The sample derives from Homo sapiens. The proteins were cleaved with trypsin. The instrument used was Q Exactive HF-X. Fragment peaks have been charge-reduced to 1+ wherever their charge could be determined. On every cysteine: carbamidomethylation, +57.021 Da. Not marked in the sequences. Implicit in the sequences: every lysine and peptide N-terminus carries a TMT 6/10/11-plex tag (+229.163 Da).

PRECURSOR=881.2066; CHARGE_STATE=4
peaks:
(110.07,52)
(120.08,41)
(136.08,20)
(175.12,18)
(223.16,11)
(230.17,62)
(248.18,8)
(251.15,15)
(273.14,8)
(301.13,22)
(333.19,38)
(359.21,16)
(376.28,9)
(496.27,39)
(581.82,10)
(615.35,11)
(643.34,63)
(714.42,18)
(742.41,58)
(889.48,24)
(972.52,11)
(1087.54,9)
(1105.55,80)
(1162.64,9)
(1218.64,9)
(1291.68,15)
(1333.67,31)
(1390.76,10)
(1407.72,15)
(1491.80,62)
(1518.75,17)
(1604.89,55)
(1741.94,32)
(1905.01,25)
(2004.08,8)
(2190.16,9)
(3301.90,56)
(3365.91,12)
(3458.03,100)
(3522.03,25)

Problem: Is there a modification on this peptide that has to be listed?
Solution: No reportable modification.

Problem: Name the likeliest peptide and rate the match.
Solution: EHFVFTDIDGQVYHLTVEGNSVKDSAR
Chance of being right: 0.99

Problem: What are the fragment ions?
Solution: 110.07 -> H immonium | 120.08 -> F immonium | 136.08 -> Y immonium | 175.12 -> y1 | 223.16 -> internal HL-28 | 230.17 -> whole tag | 251.15 -> internal HL | 273.14 -> internal YH-28 | 301.13 -> internal YH | 333.19 -> y3 | 359.21 -> b1 | 496.27 -> b2 | 581.82 -> y9^2 | 615.35 -> a3 | 643.34 -> b3 | 714.42 -> a4 | 742.41 -> b4 | 889.48 -> b5 | 972.52 -> b6-18 | 1087.54 -> b7-18 | 1105.55 -> b7 | 1162.64 -> y9 | 1218.64 -> b8 | 1291.68 -> y10 | 1333.67 -> b9 | 1390.76 -> y11 | 1491.80 -> y12 | 1518.75 -> b11 | 1604.89 -> y13 | 1741.94 -> y14 | 1905.01 -> y15 | 2004.08 -> y16

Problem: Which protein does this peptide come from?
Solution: WD repeat-containing protein 11 (WDR11, Q9BZH6), residues 677 to 703.

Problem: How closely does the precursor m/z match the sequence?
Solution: The calculated m/z equals 881.2071; accordingly, the error equals -0.6 ppm.

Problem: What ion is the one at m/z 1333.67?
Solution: The peak at m/z 1333.67 comes from b9, that is, the first 9 residues (EHFVFTDID), charge 1+.

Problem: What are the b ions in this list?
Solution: b1, b2, b3, b4, b5, b7, b8, b9 and b11.